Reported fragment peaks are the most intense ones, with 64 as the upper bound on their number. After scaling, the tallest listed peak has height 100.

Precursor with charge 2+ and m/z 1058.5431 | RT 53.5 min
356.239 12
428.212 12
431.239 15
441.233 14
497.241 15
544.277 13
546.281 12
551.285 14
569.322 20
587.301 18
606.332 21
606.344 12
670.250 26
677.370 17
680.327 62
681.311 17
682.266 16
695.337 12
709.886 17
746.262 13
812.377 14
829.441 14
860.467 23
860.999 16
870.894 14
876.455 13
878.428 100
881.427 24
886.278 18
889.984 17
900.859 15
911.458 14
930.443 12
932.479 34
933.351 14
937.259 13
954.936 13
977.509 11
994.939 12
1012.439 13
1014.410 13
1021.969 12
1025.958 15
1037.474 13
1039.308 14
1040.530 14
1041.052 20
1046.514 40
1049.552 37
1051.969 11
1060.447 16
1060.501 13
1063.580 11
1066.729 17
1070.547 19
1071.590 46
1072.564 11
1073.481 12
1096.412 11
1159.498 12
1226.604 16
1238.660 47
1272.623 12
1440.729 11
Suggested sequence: RPPPASAPAPQPAPTPSVGSSF
Chance of being right: 80%
Other possibilities: other - 20%
Observed mass: 2115.072 Da
What each peak is: 878.428 [y9] | 680.327 [y7] | 1238.660 [b13] | 1046.514 [y11] | 1049.552 [precursor-H2O^2+] | 932.479 [b20^2+] | 860.467 [b18^2+] | 606.332 [b6] | 709.886 [b15-H2O^2+] | 677.370 [b7] | 431.239 [b4-NH3] | 551.285 [internal PAPTPS] | 428.212 [internal PSVGS]

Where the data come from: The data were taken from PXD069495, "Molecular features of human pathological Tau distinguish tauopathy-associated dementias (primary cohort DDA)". Source organism: Homo sapiens. The sample: material: cerebral cortex; clinical group: Alzheimer disease; extract: sarkosyl-insoluble fraction. Digestion: trypsin. Instrument = timsTOF Pro.